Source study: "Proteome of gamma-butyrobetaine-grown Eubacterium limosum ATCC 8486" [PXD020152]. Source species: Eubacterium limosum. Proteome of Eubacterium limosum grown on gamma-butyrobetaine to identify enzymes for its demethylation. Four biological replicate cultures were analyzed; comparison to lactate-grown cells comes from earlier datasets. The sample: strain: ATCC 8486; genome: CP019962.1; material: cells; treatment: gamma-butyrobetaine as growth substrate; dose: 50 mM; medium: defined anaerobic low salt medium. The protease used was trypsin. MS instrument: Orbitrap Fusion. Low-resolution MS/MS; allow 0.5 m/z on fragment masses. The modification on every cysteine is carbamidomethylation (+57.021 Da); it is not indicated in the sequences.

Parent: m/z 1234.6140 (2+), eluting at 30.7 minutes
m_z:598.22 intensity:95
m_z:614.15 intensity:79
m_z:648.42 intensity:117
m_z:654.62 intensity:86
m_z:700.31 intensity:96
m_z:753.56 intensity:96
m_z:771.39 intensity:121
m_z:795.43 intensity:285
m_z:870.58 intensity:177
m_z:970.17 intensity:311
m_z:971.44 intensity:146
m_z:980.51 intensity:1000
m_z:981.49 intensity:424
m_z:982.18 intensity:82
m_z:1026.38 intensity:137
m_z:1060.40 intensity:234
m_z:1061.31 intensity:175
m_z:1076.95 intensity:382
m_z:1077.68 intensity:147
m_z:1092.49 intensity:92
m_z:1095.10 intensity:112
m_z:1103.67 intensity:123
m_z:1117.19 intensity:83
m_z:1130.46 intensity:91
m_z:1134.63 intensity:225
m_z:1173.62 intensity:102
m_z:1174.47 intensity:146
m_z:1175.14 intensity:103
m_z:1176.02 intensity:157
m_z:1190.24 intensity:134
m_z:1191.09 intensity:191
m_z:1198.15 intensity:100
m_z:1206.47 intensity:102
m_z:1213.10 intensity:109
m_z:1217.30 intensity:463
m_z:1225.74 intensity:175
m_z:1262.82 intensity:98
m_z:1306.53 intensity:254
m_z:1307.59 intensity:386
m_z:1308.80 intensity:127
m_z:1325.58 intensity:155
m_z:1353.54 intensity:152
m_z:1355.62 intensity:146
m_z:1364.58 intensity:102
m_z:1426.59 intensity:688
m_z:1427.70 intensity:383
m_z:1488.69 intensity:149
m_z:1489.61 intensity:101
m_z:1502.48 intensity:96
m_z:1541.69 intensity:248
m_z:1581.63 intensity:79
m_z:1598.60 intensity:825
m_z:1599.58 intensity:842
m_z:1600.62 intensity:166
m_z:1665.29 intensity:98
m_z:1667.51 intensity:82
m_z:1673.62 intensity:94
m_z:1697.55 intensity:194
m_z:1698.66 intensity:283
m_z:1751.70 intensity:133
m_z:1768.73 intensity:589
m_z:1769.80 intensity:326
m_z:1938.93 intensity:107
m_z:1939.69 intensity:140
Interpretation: VTDTLGLAVGDTTEDGKFSVDATR, 0.99
PTMs: none
Error: +2.3 ppm
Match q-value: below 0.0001
Precursor neutral mass: 2467.213 Da
Peak annotations: 648.42 [y6] | 700.31 [b7] | 753.56 [b8-H2O] | 771.39 [b8] | 795.43 [y7] | 870.58 [b9] | 970.17 [y19²⁺] | 980.51 [y9] | 981.49 [y9 M+1] | 1026.38 [y20²⁺] | 1076.95 [y21²⁺] | 1134.63 [y22²⁺] | 1206.47 [y11-H2O] | 1225.74 [prec-H2O²⁺] | 1325.58 [y12] | 1355.62 [b14-H2O] | 1426.59 [y13] | 1427.70 [y13 M+1] | 1488.69 [b15] | 1489.61 [b15 M+1] | 1541.69 [y14] | 1581.63 [y15-NH3] | 1598.60 [y15] | 1599.58 [y15 M+1] | 1673.62 [b17] | 1697.55 [y16] | 1751.70 [y17-NH3] | 1768.73 [y17] | 1769.80 [y17 M+1] | 1938.93 [y19]